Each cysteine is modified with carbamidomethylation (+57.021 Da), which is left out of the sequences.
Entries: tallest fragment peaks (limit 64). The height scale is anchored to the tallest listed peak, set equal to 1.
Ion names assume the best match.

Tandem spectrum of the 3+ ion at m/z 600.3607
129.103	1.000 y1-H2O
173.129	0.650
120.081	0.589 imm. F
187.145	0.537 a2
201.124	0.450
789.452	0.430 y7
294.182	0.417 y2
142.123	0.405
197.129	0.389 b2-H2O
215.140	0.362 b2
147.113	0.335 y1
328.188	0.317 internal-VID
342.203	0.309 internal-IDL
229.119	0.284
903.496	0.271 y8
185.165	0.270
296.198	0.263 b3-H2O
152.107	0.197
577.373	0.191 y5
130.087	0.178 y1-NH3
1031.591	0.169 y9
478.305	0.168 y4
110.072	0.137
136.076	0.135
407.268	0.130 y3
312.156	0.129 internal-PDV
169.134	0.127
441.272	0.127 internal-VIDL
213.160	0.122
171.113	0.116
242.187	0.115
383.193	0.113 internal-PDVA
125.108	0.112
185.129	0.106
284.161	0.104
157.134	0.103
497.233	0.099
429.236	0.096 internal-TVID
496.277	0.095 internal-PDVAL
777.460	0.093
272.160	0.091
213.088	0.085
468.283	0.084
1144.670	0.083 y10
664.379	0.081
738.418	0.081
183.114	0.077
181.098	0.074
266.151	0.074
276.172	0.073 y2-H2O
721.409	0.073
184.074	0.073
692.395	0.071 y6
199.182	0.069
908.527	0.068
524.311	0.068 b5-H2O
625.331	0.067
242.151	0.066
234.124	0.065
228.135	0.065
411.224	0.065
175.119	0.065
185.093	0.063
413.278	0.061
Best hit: LTVIDLLKNPDVALFK
Reliability: firm
Runners-up: none in contention
Mods: none; Molecular formula: C85H143N19O23; Calculated monoisotopic mass: 1798.0604 Da; Mass error: -0.1 ppm; Share of listed intensity explained: 58%; Backbone bonds with an ion: 11 of 15; Observed mass: 1798.060 Da

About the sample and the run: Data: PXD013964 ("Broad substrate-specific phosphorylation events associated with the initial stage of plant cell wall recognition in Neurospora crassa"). Material from Neurospora crassa was analysed. Experimental condition: strain: FGSC 2489; genotype: wild type; medium: Vogel's salts, pre-grown on 2% sucrose; treatment: cellobiose; dose: 0.5%; time: 2 minute. Digestion protease: trypsin. Mass spectrometer used: Q Exactive.